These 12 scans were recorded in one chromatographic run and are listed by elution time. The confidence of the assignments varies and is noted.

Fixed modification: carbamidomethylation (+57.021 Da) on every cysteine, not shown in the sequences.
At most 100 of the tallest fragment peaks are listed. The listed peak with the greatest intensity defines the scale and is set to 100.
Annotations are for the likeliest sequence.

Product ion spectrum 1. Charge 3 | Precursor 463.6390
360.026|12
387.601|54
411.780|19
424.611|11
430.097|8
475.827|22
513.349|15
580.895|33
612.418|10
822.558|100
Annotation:
mz,ion
387.601,y(10)+++
411.780,y(7)++
475.827,y(8)++
513.349,y(4)
580.895,y(10)++
612.418,y(5)
822.558,y(7)
Proposed peptide: VEPLKPLVIKPR
P(correct): 90%
Explained intensity: 89%

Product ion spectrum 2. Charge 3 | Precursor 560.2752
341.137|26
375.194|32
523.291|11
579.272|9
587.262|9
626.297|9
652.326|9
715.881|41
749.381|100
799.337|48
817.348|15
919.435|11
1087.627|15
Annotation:
mz,ion
375.194,y(6)++
523.291,y(4)
587.262,b(5)
652.326,y(5)
749.381,y(6)
799.337,b(7)-H2O
817.348,b(7)
Proposed peptide: HYQTGETLPENVYK
P(correct): 90%
Explained intensity: 67%

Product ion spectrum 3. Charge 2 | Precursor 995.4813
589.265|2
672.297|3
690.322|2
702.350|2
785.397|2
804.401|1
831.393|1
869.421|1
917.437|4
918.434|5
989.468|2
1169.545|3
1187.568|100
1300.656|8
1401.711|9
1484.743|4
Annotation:
mz,ion
589.265,b(5)
672.297,b(6)-H2O
690.322,b(6)
702.350,y(6)
785.397,b(7)-H2O
831.393,y(7)
918.434,y(8)
989.468,y(9)
1169.545,y(11)-H2O
1187.568,y(11)
1300.656,y(12)
1401.711,y(13)
1484.743,y(14)-CH4SO
Proposed peptide: ALQEM(+15.99)TIPTASEAQEQAR
P(correct): 90%
Explained intensity: 96%

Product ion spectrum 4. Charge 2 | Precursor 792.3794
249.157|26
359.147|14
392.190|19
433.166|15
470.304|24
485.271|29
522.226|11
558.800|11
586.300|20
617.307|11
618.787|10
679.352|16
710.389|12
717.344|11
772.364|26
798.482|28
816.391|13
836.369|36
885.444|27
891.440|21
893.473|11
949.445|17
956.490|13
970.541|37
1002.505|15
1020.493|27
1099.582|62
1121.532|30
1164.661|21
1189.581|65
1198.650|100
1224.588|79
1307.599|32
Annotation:
mz,ion
249.157,a(2)
586.300,y(6)-CH4SO
772.364,y(8)-CH4SO
836.369,y(8)
949.445,y(9)
956.490,y(10)-CH4SO
1020.493,y(10)
1121.532,y(11)
1307.599,y(13)
Proposed peptide: IYDATAIGEPMAM(+15.99)GK
P(correct): 50%
Competing matches: IYDATAIGEPM(+15.99)AMGK (prob. 40%)

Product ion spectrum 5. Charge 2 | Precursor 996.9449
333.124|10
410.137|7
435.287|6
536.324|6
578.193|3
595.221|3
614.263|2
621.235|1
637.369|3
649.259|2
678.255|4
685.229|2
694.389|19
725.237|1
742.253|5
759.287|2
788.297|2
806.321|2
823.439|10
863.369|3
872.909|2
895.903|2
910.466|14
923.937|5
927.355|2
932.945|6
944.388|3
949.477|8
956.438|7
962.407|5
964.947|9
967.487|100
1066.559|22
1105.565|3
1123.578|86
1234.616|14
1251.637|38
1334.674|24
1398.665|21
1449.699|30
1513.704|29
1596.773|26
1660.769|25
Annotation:
mz,ion
333.124,b(3)
410.137,internal M(+15.99)FD
536.324,y(4)
578.193,b(5)-NH3
595.221,b(5)
637.369,y(5)
678.255,b(6)-CH4SO
694.389,y(6)
725.237,b(6)-NH3
742.253,b(6)
806.321,b(7)-CH4SO
823.439,y(7)
910.466,y(8)
949.477,y(9)-H2O
962.407,b(9)-CH4SO
964.947,precursor-CH4SO++
967.487,y(9)
1066.559,y(10)
1105.565,y(11)-H2O
1123.578,y(11)
1234.616,y(12)-NH3
1251.637,y(12)
1334.674,y(13)-CH4SO
1398.665,y(13)
1449.699,y(14)-CH4SO
1513.704,y(14)
1596.773,y(15)-CH4SO
1660.769,y(15)
Proposed peptide: GQM(+15.99)FDM(+15.99)QGVGSEGTTFLR
P(correct): 99%
Explained intensity: 92%

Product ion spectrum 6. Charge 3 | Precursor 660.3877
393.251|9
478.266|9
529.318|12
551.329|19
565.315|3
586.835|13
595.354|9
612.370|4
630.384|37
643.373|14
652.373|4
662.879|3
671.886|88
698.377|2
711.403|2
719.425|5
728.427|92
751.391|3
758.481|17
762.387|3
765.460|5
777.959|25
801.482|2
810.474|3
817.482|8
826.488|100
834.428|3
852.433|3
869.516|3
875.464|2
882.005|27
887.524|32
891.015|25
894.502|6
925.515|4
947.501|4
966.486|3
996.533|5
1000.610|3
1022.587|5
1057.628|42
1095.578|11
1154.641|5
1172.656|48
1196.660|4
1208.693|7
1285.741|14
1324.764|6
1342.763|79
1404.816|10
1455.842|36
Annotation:
mz,ion
529.318,y(10)++
551.329,y(16)+++
586.835,y(11)++
612.370,y(6)-H2O
630.384,y(6)
643.373,y(12)++
662.879,y(13)-H2O++
671.886,y(13)++
719.425,y(14)-H2O++
728.427,y(14)++
758.481,y(7)
777.959,y(15)++
817.482,y(16)-H2O++
826.488,y(16)++
869.516,y(8)-H2O
882.005,y(17)-H2O++
887.524,y(8)
891.015,y(17)++
1000.610,y(9)
1057.628,y(10)
1154.641,y(11)-H2O
1172.656,y(11)
1285.741,y(12)
1324.764,y(13)-H2O
1342.763,y(13)
1455.842,y(14)
Proposed peptide: VVEPVIGLDGIEKPSVVTK
P(correct): 99%
Explained intensity: 86%

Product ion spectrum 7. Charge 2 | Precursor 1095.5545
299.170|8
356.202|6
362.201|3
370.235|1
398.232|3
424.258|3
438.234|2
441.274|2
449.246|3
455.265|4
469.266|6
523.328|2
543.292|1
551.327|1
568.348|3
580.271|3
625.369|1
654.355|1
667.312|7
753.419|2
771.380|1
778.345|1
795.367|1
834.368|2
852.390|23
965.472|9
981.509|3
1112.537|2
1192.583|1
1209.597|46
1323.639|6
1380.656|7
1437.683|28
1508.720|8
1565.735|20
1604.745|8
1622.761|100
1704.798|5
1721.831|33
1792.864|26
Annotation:
mz,ion
299.170,b(3)
362.201,y(3)
543.292,internal PFLGQ
568.348,b(6)
580.271,y(5)
625.369,b(7)
667.312,y(6)
753.419,b(9)
778.345,y(7)-NH3
795.367,y(7)
834.368,y(8)-H2O
852.390,y(8)
965.472,y(9)
981.509,b(12)
1112.537,y(10)
1209.597,y(11)
1323.639,y(12)
1380.656,y(13)
1437.683,y(14)
1508.720,y(15)
1565.735,y(16)
1604.745,y(17)-H2O
1622.761,y(17)
1704.798,y(18)-NH3
1721.831,y(18)
1792.864,y(19)
Proposed peptide: IGQVAVGGAGGNPFLGQSMSSQK
P(correct): 99%
Explained intensity: 90%

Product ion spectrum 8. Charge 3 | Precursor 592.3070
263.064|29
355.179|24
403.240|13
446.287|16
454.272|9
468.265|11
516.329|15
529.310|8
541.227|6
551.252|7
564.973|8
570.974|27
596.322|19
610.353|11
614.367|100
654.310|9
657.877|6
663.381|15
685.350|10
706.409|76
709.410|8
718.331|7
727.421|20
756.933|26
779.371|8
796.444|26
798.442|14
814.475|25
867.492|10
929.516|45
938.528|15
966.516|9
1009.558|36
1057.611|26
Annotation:
mz,ion
355.179,internal PAW
446.287,y(3)
468.265,internal IPAW
529.310,y(9)++
541.227,b(6)-CH4SO
570.974,precursor-CH4SO+++
614.367,y(5)
654.310,b(7)-CH4SO
657.877,y(12)++
706.409,y(13)++
756.933,y(14)++
814.475,y(7)
929.516,y(8)
1057.611,y(9)
Proposed peptide: M(+15.99)DTPSGIKDSIPAWIK
P(correct): 90%
Explained intensity: 58%
Probably co-isolated: FDYEPIAAASLGQVHR [z=3] - y(6) 709.410, y(7) 796.444, y(8) 867.492, y(9) 938.528, y(10) 1009.558

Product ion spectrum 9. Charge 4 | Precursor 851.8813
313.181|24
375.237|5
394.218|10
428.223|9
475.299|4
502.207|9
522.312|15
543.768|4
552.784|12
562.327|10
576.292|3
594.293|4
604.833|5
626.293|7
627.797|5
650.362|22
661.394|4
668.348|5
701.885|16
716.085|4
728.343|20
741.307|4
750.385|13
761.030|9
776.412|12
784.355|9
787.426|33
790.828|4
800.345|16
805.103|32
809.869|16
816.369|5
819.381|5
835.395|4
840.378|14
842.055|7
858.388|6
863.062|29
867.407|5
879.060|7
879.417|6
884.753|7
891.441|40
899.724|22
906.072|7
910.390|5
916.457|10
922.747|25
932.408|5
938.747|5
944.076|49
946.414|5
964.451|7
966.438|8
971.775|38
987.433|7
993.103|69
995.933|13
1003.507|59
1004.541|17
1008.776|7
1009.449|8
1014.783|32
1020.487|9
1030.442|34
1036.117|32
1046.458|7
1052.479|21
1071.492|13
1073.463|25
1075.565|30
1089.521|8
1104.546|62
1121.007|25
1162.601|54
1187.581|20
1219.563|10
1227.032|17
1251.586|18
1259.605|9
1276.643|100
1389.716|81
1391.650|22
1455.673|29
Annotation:
mz,ion
375.237,y(3)
394.218,y(6)++
522.312,y(4)
543.768,y(9)-H2O++
552.784,y(9)++
594.293,y(10)-CH4SO++
626.293,y(10)++
650.362,y(5)
728.343,y(12)++
787.426,y(6)
800.345,b(7)-H2O
809.869,y(13)++
858.388,y(14)-NH3++
863.062,y(21)+++
916.457,y(7)
944.076,y(23)+++
987.433,y(16)-NH3++
993.103,y(24)+++
995.933,y(16)++
1003.507,y(8)
1036.117,y(25)+++
1052.479,y(17)++
1104.546,y(9)
1121.007,y(18)++
1187.581,y(10)-CH4SO
1251.586,y(10)
1455.673,y(12)
Proposed peptide: GLQEFDQAM(+15.99)QHLEENYGFM(+15.99)TSEHQFISR
P(correct): 99%
Explained intensity: 41%

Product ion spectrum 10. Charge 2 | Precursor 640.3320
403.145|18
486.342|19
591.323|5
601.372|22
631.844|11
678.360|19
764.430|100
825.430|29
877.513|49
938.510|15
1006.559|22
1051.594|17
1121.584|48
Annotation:
mz,ion
403.145,b(4)
486.342,y(4)
601.372,y(5)
764.430,y(6)
877.513,y(7)
1006.559,y(8)
1121.584,y(9)
Proposed peptide: SADEIYDLVVR
P(correct): 99%
Explained intensity: 74%

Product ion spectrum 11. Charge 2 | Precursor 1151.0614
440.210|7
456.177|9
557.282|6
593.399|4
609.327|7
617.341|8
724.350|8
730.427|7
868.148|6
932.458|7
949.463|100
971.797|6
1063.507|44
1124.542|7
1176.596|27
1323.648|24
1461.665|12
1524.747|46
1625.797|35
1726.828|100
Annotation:
mz,ion
557.282,b(6)-H2O
609.327,y(5)
724.350,y(6)
949.463,y(8)
1063.507,y(9)
1176.596,y(10)
1323.648,y(11)
1524.747,y(13)
1625.797,y(14)
1726.828,y(15)
Proposed peptide: SLMGSVTTSNFLNPQDDLSFK
P(correct): 90%
Explained intensity: 84%

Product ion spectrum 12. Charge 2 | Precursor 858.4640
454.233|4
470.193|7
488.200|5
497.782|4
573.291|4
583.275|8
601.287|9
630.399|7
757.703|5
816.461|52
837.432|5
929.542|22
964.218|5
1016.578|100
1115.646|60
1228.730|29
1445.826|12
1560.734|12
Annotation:
mz,ion
470.193,b(5)-H2O
488.200,b(5)
573.291,a(6)
583.275,b(6)-H2O
601.287,b(6)
630.399,y(6)
816.461,y(8)
929.542,y(9)
1016.578,y(10)
1115.646,y(11)
1228.730,y(12)
Proposed peptide: DGVSELVSIGEAVTALR
P(correct): 90%
Explained intensity: 87%

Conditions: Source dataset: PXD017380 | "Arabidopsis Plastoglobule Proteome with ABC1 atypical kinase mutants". Species sampled: Arabidopsis thaliana. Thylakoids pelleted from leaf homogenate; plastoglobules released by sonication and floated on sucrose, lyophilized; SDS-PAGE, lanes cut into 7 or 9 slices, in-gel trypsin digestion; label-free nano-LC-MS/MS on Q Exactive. Sample conditions: strain: Col-0; time: 2.5 weeks growth; medium: soil, 16 hour photoperiod. Digested with trypsin. Measurements were performed with Q Exactive as the instrument.